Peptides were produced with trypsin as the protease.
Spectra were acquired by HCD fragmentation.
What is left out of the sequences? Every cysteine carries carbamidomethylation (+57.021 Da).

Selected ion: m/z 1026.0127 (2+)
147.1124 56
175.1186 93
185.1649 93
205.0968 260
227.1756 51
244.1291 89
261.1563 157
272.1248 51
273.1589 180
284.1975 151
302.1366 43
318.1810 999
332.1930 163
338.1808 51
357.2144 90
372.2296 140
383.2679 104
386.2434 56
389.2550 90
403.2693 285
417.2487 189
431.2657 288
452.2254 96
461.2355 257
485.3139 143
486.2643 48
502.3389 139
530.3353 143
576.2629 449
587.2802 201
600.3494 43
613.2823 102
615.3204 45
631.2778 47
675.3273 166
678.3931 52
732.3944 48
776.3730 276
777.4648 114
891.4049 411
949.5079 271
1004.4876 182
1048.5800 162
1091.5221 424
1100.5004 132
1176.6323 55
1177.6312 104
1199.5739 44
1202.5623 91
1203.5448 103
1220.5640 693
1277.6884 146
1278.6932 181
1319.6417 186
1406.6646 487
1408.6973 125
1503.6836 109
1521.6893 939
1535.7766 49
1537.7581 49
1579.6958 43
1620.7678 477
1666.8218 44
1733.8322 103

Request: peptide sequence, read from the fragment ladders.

Precursor record: m/z 1026.0127 | charge 2+ | neutral mass 2050.011 Da.

In the y series, reading runs from the C-terminus and begins at water plus a proton (19.018):
y1 147.1124: +128.0946 = K
y2 261.1563: +114.0439 = N
y3 332.1930: +71.0367 = A
y4 461.2355: +129.0425 = E
y5 576.2629: +115.0274 = D
y6 675.3273: +99.0644 = V
y7 776.3730: +101.0457 = T
y8 891.4049: +115.0319 = D
y9 1004.4876: +113.0827 = L/I
y10 1091.5221: +87.0345 = S
y11 1220.5640: +129.0419 = E
y12 1319.6417: +99.0777 = V
y13 1406.6646: +87.0229 = S
y14 1521.6893: +115.0247 = D
y15 1620.7678: +99.0785 = V
y16 1733.8322: +113.0644 = L/I
Remaining mass between the last y ion and MH+: 317.19 = a gap, left open

The b ladder begins at 1.007 (a proton) and is read from the N-terminus:
b2 205.0968: +204.0895 = a mass that would fit F + G
b3 318.1810: +113.0842 = L/I
b4 431.2657: +113.0847 = L/I
b5 530.3353: +99.0696 = V
b7 732.3944: +202.0591 = a mass that would fit A + M, or D + S

That gives (204.0895 Da)LLVDSVESLDTVDEANK; these steps do not settle the rest. Any L could be I.

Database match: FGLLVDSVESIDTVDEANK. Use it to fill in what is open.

Gap 204.0895 -> FG (204.090)
The peptide's calculated mass is 2050.011 Da.

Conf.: 0.99
Fragment assignments: 147.11 y1; 205.10 b2; 227.18 internal-LL; 244.13 y2-NH3; 261.16 y2; 284.20 internal-GLL; 302.14 internal-VDS; 318.18 b3; 332.19 y3; 383.27 internal-GLLV; 403.27 a4; 431.27 b4; 461.24 y4; 502.34 a5; 530.34 b5; 576.26 y5; 675.33 y6; 732.39 b7; 776.37 y7; 891.40 y8; 1004.49 y9; 1091.52 y10; 1202.56 y11-H2O; 1203.54 y11-NH3; 1220.56 y11; 1319.64 y12; 1406.66 y13; 1503.68 y14-H2O; 1521.69 y14; 1620.77 y15; 1733.83 y16